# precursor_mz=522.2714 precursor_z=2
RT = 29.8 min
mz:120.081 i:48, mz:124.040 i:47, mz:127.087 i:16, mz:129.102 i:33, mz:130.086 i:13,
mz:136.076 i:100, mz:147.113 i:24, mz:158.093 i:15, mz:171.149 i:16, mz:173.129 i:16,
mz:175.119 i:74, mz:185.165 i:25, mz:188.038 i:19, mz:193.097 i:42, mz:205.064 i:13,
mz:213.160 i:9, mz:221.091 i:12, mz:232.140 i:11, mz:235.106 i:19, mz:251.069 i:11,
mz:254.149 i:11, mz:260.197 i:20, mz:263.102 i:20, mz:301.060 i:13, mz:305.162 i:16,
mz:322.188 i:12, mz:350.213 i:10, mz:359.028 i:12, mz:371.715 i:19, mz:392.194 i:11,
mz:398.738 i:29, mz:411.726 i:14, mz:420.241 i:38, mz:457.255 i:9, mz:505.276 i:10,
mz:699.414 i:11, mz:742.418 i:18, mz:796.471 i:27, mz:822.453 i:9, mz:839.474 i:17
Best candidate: unidentified
Precursor neutral mass: 1042.528 Da

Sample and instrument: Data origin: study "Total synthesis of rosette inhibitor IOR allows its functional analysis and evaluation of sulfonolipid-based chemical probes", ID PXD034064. The protease here was trypsin.